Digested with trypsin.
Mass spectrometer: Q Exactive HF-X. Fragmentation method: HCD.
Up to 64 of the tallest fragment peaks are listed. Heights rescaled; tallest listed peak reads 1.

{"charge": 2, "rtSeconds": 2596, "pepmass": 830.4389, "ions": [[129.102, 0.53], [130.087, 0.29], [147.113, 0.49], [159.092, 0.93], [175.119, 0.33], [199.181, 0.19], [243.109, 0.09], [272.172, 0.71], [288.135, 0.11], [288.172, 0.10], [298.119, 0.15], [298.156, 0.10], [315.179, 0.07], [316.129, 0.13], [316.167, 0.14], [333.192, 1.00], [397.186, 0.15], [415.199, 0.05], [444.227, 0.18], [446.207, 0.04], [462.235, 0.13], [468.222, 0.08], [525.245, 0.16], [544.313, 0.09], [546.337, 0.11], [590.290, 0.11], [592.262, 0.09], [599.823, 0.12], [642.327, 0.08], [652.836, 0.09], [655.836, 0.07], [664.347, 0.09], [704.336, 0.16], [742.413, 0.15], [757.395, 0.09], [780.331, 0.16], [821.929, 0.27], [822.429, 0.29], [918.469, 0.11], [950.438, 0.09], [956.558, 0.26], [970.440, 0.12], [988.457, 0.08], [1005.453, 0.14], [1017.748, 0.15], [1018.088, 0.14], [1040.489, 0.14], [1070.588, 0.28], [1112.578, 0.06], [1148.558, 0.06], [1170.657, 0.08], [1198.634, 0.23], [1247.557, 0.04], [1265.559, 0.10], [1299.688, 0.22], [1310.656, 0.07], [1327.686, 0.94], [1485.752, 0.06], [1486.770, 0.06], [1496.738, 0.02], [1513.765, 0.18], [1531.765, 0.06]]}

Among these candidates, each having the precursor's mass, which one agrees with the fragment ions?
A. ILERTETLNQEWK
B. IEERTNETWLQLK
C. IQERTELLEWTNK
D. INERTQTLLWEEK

ILERTETLNQEWK, listed as A.

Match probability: 99%
Annotated peaks:
  129.102 y1-H2O
  130.087 y1-NH3
  147.113 y1
  159.092 Imm-W
  199.181 a2
  243.109 internal NQ
  288.135 internal EW-CO
  298.119 internal EW-H2O
  315.179 y2-H2O
  316.129 internal EW
  316.167 y2-NH3
  333.192 y2
  444.227 y3-H2O
  462.235 y3
  590.290 y4
  599.823 b10 2+
  652.836 y10 2+
  655.836 b11-NH3 2+
  664.347 b11 2+
  704.336 y5
  742.413 b6
  757.395 b12 2+
  821.929 precursor-NH3 2+
  822.429 precursor-NH3 2+ iso1
  918.469 y7
  1070.588 b9
  1148.558 y9
  1170.657 a10
  1198.634 b10
  1299.688 a11
  1310.656 b11-NH3
  1327.686 b11
  1496.738 b12-NH3
  1513.765 b12